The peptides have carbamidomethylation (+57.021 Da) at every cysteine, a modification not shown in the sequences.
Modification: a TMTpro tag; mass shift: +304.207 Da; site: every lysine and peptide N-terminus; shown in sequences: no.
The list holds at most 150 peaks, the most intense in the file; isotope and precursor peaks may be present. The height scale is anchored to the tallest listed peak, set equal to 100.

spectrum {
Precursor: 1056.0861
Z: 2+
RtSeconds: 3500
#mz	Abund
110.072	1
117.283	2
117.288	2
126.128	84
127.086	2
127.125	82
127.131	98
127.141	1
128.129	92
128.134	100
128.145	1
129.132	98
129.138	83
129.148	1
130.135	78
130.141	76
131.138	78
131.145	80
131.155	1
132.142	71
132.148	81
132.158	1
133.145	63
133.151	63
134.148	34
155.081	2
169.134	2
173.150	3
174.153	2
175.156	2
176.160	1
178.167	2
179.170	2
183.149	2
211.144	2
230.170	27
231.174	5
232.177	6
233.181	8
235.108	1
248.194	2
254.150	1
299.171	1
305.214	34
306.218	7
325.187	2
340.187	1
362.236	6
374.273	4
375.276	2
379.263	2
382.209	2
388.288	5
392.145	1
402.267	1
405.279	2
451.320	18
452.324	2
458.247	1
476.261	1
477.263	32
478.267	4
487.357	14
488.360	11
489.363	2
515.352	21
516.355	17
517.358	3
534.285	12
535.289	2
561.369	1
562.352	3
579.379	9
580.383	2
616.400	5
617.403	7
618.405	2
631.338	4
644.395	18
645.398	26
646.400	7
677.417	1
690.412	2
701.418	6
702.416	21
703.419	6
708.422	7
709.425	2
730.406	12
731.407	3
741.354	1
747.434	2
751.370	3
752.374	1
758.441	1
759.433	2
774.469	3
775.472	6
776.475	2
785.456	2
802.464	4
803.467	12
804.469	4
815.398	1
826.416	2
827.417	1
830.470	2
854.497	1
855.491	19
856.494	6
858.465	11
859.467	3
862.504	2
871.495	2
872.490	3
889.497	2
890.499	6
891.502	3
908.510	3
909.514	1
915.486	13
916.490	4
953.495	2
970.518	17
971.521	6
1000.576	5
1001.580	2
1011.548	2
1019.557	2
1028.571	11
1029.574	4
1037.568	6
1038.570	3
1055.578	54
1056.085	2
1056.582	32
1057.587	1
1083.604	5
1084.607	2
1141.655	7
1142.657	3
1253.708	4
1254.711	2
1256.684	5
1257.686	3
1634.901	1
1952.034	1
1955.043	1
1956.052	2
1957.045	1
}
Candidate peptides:
1. GDGPVQGIIN[Deamidated]FEQK: 0.99
Modified residues: deamidation on N10
Calculated monoisotopic mass: 2110.1556 Da
Mass error: +1.0 ppm
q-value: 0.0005
From protein: Superoxide dismutase [Cu-Zn] (SOD1, P00441)
Location: 11-24
Protein's organism: Homo sapiens
Ion assignments: 126.128 reporter ion, 127.125 reporter ion, 127.131 reporter ion, 128.129 reporter ion, 128.134 reporter ion, 129.132 reporter ion, 129.138 reporter ion, 130.135 reporter ion, 130.141 reporter ion, 131.138 reporter ion, 131.145 reporter ion, 132.142 reporter ion, 132.148 reporter ion, 133.145 reporter ion, 133.151 reporter ion, 134.148 reporter ion, 254.150 GPV internal, 299.171 QGI internal, 305.214 whole tag, 306.218 whole tag M+1, 325.187 PVQ internal, 362.236 b1, 382.209 GPVQ internal, 392.145 N[Deamidated]FE internal, 451.320 y1, 452.324 y1 M+1, 477.263 b2, 478.267 b2 M+1, 534.285 b3, 535.289 b3 M+1, 561.369 y2-H2O, 562.352 y2-NH3, 579.379 y2, 580.383 y2 M+1, 631.338 b4, 690.412 y3-H2O, 702.416 a5, 703.419 a5 M+1, 708.422 y3, 709.425 y3 M+1, 730.406 b5, 731.407 b5 M+1, 830.470 a6, 855.491 y4, 856.494 y4 M+1, 858.465 b6, 859.467 b6 M+1, 915.486 b7, 916.490 b7 M+1, 953.495 y5-NH3, 970.518 y5, 971.521 y5 M+1, 1000.576 a8, 1001.580 a8 M+1, 1011.548 b8-NH3, 1028.571 b8, 1029.574 b8 M+1, 1056.085 parent++, 1083.604 y6, 1084.607 y6 M+1, 1141.655 b9, 1142.657 b9 M+1, 1253.708 y8, 1254.711 y8 M+1, 1256.684 b10, 1257.686 b10 M+1, 1634.901 y12

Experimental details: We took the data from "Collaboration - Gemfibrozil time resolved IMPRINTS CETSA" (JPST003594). The origin of the sample is Homo sapiens. Sample conditions: strain: PC3; fraction: 7. Protease used: trypsin. Instrument: Q Exactive, HCD.